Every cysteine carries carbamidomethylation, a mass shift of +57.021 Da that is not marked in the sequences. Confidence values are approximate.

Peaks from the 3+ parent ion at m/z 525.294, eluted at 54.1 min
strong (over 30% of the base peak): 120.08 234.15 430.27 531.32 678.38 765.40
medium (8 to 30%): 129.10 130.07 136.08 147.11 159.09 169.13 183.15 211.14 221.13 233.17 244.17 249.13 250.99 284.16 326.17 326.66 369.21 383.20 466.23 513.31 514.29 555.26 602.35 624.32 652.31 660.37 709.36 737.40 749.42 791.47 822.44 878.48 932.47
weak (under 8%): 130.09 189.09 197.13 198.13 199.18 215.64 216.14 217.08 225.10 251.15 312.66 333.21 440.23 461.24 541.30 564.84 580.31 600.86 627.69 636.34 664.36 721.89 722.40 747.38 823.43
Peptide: IPLN[Deamidated]GTWLFTPVSK
Assignment confidence: firm, 99%
Not ruled out: none in contention
Molecular formula: C76H116N16O20; Monoisotopic mass: 1572.8552 Da; Intensity explained: 62%; Bond coverage: 8 of 13; Source protein: L-lactate dehydrogenase A-like 6B (LDHAL6B, Q9BYZ2); Position in protein: 36-49
Interpreted peaks:
mz,ion
147.11,y1
234.15,y2
333.21,y3
430.27,y4
215.64,y4 2+
531.32,y5
678.38,y6
791.47,y7
211.14,b2
129.10,y1-H2O
130.09,y1-NH3
216.14,y2-H2O
513.31,y5-H2O
514.29,y5-NH3
660.37,y6-H2O
721.89,y13-H2O 2+
765.40,b7-H2O
878.48,b8-H2O
183.15,a2
169.13,PV-CO internal
197.13,PV internal
221.13,FT-CO internal
249.13,FT internal
284.16,PVS internal
326.17,PLN[Deamidated] internal
120.08,imm. F
159.09,imm. W

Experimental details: Sample species: Homo sapiens. Enzyme: trypsin. Fragmentation was done with HCD.